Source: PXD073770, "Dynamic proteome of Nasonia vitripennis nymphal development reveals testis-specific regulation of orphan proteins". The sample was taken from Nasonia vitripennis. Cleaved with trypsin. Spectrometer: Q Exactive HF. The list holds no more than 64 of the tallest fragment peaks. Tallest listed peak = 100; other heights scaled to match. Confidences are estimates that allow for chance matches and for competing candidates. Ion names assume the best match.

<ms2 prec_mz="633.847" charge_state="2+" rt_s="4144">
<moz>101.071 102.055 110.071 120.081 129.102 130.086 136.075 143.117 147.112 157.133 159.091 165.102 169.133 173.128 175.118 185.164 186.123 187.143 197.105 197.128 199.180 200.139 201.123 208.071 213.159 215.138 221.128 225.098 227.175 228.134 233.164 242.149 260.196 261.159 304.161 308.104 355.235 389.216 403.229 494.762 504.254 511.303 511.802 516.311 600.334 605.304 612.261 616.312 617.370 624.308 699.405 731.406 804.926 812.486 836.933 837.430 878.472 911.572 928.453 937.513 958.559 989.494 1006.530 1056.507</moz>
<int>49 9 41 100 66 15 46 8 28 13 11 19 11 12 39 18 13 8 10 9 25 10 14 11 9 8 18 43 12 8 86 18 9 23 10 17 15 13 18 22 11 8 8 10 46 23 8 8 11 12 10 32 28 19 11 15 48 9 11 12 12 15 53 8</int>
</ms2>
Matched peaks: 175.118 [y_1 +R], 304.161 [y_2 +E], 403.229 [y_3 +V], 516.311 [y_4 +I], 731.406 [y_6 +NT], 878.472 [y_7 +F], 1006.530 [y_8 +Q], 261.159 [b_2 +FI], 389.216 [b_3 +Q], 600.334 [y_5-NH3], 989.494 [y_8-NH3], 494.762 [y_8-H2O++], 233.164 [a_2], 101.071 [Q immonium], 102.055 [E immonium], 120.081 [F immonium]
Suggested sequence: FIQFNTIVER
Confidence in the match: 99%
Modifications: none | Elemental formula: C59H91N15O16 | Calculated monoisotopic mass: 1265.6768 Da | Residues whose order the peaks leave open: F1-I2, N5-T6